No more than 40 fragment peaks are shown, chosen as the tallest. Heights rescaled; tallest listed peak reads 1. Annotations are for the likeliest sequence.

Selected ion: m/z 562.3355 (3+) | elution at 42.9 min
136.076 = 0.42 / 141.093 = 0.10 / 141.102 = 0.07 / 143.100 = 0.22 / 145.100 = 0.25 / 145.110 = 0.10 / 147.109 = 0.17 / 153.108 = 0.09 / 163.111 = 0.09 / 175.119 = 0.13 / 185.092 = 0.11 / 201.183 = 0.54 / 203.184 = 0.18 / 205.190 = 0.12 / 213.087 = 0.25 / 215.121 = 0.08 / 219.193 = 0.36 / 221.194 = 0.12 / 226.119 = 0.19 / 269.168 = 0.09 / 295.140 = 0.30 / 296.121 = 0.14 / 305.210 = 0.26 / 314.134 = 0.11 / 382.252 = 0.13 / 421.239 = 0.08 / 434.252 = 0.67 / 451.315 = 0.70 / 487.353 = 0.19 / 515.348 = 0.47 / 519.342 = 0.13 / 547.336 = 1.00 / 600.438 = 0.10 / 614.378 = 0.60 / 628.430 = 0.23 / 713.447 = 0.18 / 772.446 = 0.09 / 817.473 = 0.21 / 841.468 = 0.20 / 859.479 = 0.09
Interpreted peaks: 451.315 y1 +K(itraq8); 614.378 y2 +Y; 713.447 y3 +V; 434.252 b1 +(itraq8)-E; 547.336 b2 +L; 772.446 b4 +PQ; 859.479 b5 +S; 841.468 b5-18; 519.342 a2; 226.119 internal-PQ; 136.076 immonium Y; 305.210 tag ion
Candidate peptides:
1) (itraq8)-ELPQSIVYK(itraq8) 0.90
Mods: an iTRAQ 8-plex tag on the N-terminus and an iTRAQ 8-plex tag on K9 | Molecular formula: C64[13C]14H129N17[15N]2O21 | Precursor mass error: -10.3 ppm | Intensity explained: 47% | Cleavages seen: 7 of 8 | Precursor neutral mass: 1683.985 Da

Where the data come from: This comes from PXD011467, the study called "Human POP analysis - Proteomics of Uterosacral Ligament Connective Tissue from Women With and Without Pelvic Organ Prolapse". Species of origin: Homo sapiens. Peptides were generated by digestion with trypsin. Spectrometer: Q Exactive.